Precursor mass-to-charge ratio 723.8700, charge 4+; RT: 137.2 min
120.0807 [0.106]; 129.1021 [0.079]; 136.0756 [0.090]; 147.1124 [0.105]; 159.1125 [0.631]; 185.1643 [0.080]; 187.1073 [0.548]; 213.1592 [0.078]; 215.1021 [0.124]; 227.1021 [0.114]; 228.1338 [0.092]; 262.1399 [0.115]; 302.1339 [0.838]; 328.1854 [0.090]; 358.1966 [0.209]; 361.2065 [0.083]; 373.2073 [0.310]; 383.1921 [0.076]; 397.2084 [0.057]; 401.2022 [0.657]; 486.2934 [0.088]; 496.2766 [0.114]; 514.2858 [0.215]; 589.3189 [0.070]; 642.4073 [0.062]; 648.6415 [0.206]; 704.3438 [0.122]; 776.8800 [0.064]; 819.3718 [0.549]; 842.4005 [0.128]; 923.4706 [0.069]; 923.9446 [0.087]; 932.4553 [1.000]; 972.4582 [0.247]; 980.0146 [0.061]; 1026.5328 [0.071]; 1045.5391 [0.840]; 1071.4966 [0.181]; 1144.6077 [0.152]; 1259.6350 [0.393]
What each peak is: {"147.1124": "y1+", "262.1399": "y2+", "361.2065": "y3+", "589.3189": "y5+", "704.3438": "y6+", "819.3718": "y7+", "932.4553": "y8+", "1045.5391": "y9+", "1144.6077": "y10+", "1259.6350": "y11+", "129.1021": "y1-H2O+", "302.1339": "SVD internal", "328.1854": "DVI internal", "401.2022": "SVDV internal"}
Candidates:
  (ac)-EMPEKAPAGQLPRSVDVILDDDLVDK - 0.90
PTMs: acetylation on the N-terminus
Chemical formula: C125H206N32O44S
Precursor mass error: -2.7 ppm
Matched intensity: 55%
Protein: DNA replication licensing factor MCM3 (MCM3, P25205)
Order taken from the database: E1-V15, D22-L23

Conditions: In terms of species, the sample is from Homo sapiens. MS2 fragmentation method: HCD.